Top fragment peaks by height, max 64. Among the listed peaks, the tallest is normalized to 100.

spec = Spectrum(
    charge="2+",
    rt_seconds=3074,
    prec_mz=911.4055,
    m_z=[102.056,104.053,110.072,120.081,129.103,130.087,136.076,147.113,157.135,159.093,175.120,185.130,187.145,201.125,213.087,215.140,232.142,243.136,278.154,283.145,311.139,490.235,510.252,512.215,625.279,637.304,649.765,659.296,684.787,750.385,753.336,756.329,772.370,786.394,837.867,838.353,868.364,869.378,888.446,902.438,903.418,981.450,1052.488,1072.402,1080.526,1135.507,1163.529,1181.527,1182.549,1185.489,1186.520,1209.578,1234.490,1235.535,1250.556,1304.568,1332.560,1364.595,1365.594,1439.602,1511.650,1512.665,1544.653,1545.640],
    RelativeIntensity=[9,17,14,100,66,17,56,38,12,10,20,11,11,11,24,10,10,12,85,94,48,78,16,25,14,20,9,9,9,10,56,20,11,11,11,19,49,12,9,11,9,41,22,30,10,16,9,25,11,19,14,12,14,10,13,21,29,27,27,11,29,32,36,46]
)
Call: FYFNDFTDLFPDMK with a sodium ion in place of a proton (+21.982 Da) (unlocalised) - good
Protein match: Protein DsvD (dsvD, Q46582) | Taxon: Nitratidesulfovibrio vulgaris
Identified fragments:
| m/z | ion |
|---|---|
| 104.053 | imm(M) |
| 120.081 | imm(F) |
| 129.103 | y1-H2O+ |
| 130.087 | y1-NH3+ |
| 136.076 | imm(Y) |
| 147.113 | y1+ |
| 213.087 | int(PD) |
| 278.154 | y2+ |
| 283.145 | a2+ |
| 311.139 | b2+ |
| 490.235 | y4+ |
| 637.304 | y5+ |
| 750.385 | y6+ |
| 756.329 | y12++ |
| 837.867 | y13++ |
| 869.378 | y7-H2O+ |
| 1072.402 | b8+ |
| 1135.507 | y9+ |
| 1185.489 | b9+ |
| 1250.556 | y10+ |
| 1304.568 | a10+ |
| 1332.560 | b10+ |
| 1364.595 | y11+ |
| 1365.594 | y11+ M+1 |
| 1511.650 | y12+ |
| 1512.665 | y12+ M+1 |
| 1544.653 | b12+ |

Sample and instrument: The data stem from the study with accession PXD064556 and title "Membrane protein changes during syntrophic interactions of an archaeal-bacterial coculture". Organisms in this study: Nitratidesulfovibrio vulgaris str. Hildenborough and Methanococcus maripaludis S2. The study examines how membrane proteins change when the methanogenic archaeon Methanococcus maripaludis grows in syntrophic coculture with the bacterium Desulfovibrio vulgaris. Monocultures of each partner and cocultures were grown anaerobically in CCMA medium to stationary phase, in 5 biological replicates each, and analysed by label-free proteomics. Experimental condition: material: whole cells; medium: CCMA medium, anaerobic, 37 °C; time: stationary phase. The protease used was trypsin. Spectra were acquired by HCD fragmentation; the instrument was Orbitrap Exploris 480.